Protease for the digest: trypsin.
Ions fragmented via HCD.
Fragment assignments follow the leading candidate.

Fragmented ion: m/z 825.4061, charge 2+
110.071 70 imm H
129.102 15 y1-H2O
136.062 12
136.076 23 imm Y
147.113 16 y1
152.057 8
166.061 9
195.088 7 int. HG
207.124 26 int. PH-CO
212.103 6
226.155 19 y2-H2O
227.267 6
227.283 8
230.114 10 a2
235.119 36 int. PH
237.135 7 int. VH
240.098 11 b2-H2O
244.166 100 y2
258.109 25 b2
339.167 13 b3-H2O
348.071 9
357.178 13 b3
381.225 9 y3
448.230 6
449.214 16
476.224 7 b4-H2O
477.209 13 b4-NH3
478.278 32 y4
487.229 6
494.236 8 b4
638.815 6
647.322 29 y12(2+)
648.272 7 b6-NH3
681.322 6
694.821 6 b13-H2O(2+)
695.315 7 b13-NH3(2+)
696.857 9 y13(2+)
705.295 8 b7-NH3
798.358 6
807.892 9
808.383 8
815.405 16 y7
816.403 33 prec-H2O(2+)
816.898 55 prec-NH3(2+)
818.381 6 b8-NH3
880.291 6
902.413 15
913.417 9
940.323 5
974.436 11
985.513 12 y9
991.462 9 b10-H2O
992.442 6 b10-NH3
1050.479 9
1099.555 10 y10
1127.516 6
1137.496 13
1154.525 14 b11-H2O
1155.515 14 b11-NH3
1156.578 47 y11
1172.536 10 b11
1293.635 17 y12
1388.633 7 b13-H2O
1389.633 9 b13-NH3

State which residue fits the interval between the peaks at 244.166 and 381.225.
The match is histidine (H): gap 137.059, residue mass 137.059.

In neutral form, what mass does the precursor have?
1648.798 Da, obtained as 2 × (m/z − 1.00728).

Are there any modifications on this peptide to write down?
No modifications to list.

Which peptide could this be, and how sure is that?
1. QEVHGNGLSSYPHPK | 0.99

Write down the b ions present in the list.
b2, b3, b4 and b11.